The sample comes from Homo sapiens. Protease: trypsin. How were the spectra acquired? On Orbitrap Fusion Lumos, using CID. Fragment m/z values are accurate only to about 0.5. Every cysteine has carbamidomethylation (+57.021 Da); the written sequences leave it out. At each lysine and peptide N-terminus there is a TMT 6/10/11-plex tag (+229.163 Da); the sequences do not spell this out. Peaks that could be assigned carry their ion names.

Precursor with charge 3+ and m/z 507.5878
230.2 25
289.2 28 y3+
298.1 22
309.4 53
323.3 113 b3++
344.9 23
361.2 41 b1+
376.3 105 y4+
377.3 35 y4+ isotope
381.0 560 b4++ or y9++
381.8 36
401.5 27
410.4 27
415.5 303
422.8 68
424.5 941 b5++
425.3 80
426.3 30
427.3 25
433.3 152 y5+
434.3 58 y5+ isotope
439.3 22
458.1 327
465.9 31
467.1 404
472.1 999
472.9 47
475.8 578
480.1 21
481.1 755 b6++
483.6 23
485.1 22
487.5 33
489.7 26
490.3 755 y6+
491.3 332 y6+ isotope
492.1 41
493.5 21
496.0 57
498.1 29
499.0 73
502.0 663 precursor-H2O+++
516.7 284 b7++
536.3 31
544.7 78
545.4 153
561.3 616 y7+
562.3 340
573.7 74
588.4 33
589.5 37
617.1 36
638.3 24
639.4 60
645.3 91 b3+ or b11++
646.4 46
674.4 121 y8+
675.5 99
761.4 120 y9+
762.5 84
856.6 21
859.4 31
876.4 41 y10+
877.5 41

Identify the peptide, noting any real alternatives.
{"MFHDSLAGGSGGR": "secure"}

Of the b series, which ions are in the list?
b1, b3, b5, b6 and b7.